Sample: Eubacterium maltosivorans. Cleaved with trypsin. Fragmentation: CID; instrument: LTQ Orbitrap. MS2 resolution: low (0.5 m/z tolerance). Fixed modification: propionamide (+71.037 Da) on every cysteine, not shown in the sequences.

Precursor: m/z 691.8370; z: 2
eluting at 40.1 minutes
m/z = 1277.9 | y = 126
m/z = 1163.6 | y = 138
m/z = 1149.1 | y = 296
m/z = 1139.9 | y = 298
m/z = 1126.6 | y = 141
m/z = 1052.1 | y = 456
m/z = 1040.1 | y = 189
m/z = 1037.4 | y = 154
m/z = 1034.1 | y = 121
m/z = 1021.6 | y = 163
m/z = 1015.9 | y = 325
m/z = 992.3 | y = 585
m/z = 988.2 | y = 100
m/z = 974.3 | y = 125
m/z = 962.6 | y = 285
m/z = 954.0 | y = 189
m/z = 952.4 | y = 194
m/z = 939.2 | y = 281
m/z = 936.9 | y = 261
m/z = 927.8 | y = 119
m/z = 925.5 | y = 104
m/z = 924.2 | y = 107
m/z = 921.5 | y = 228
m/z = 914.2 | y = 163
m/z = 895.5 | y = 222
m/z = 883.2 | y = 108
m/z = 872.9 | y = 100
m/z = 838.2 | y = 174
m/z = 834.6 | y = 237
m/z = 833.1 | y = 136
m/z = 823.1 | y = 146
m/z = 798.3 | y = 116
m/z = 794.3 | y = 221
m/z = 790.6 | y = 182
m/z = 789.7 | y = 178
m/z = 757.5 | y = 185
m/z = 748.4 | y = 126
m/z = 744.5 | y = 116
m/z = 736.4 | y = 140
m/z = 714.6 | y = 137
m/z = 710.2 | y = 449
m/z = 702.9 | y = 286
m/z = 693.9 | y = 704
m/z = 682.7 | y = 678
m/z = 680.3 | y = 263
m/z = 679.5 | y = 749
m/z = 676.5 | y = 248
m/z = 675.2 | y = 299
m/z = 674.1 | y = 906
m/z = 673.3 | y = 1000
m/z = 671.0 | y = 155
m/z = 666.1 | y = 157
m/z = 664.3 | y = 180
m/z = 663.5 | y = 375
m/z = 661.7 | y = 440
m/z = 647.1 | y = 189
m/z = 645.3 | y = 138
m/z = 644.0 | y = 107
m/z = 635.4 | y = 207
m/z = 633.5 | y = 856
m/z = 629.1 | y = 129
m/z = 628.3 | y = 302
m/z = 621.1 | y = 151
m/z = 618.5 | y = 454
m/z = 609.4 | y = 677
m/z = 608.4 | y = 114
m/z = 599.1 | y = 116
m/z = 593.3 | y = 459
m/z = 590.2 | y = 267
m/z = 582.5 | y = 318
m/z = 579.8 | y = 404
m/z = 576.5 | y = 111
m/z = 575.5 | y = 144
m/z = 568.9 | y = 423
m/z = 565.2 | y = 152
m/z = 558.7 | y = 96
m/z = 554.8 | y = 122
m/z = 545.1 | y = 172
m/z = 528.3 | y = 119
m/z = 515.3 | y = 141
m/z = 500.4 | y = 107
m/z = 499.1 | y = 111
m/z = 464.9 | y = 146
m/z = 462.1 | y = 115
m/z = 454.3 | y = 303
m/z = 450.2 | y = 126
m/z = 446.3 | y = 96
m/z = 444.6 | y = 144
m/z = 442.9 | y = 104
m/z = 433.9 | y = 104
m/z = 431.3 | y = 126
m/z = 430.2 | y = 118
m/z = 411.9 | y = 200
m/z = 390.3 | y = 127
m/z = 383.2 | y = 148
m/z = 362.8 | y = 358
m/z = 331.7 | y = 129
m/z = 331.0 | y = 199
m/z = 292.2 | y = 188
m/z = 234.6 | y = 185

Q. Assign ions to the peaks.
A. y3 = 331.0; a5 = 433.9; b5 = 462.1; y5 = 545.1; y6-NH3 = 599.1; prec-H2O++ = 682.7; b9 = 838.2; b10 = 939.2; y10 = 992.3; b11 = 1052.1

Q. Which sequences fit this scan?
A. {"SM(+15.99)GVAMSSATLPSK": "very strong"}